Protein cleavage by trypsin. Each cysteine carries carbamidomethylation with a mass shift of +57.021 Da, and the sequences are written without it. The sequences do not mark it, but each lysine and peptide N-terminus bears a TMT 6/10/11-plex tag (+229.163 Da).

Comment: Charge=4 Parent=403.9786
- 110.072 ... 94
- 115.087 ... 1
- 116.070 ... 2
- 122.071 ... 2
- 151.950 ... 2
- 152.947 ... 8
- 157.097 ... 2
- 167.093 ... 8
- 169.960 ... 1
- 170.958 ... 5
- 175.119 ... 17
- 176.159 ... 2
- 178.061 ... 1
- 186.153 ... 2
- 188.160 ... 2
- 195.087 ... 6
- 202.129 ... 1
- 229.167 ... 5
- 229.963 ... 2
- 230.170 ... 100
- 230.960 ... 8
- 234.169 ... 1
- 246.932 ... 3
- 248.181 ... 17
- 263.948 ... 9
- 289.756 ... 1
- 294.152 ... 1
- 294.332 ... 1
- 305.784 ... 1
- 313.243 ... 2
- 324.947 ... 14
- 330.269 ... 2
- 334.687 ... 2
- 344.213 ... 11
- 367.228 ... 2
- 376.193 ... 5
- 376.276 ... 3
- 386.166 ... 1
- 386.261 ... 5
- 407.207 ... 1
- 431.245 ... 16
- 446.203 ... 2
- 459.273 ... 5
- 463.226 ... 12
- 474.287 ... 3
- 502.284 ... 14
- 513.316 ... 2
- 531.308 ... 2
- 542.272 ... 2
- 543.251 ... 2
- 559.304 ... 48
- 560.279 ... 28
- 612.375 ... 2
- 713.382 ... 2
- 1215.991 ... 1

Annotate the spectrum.
y1 175.119
y3 376.193
y4 463.226
y5 560.279
y6^2+ 459.273
b1 344.213
b2 431.245
b3 502.284
b4 559.304
y4-17 446.203
y5-17 543.251
b4-17 542.272
a3 474.287
a4 531.308
GH-28 internal 167.093
GH internal 195.087
PSSN internal 386.166
immonium H 110.072
tag ion 230.170

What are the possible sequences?
NSAGHKPSSNR
Reliability: very strong, 99%

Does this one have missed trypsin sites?
It has none.

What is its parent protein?
AF4/FMR2 family member 4 (AFF4, Q9UHB7), residues 788 to 798.